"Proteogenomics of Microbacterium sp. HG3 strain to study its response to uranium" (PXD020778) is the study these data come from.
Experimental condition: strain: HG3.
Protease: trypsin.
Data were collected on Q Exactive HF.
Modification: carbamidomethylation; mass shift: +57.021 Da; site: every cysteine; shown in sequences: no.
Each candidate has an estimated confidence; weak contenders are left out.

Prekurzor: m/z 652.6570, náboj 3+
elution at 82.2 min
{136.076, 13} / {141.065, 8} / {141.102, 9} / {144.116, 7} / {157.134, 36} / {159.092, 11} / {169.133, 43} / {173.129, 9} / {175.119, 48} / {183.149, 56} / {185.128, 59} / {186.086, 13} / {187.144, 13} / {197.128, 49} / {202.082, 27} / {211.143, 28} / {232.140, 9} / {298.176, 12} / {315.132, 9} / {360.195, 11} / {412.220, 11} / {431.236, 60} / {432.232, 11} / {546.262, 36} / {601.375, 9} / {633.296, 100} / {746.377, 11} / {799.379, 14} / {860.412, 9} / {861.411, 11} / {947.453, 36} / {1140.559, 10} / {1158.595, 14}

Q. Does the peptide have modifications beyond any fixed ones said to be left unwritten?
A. No modifications to list.

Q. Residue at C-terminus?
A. Residue: arginine (R).

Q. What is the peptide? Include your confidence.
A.
* ANGQEWLPLSNLSDAQGR (99%)

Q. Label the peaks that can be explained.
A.
175.119 y1 +R
232.140 y2 +G
360.195 y3 +Q
431.236 y4 +A
546.262 y5 +D
633.296 y6 +S
746.377 y7 +L
860.412 y8 +N
947.453 y9 +S
186.086 b2 +AN
799.379 b7
1140.559 y11-NH3
183.149 int(LP-CO)
202.082 int(SN)
211.143 int(LP)
298.176 int(PLS)
412.220 int(PLSN)
159.092 imm W

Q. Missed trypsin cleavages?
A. It has none.

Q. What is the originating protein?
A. Multifunctional oxoglutarate decarboxylase/oxoglutarate dehydrogenase thiamine pyrophosphate-binding subunit/dihydrolipoyllysine-residue succinyltransferase subunit (F6W70_06085, A0AAD3ZZE2, Microbacterium maritypicum), residues 931 to 948; the same sequence is also encoded elsewhere (other genes: 3).

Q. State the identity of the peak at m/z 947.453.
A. The m/z 947.453 peak is y9, meaning the last 9 residues (SNLSDAQGR), charge 1+.

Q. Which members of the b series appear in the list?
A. b2 and b7.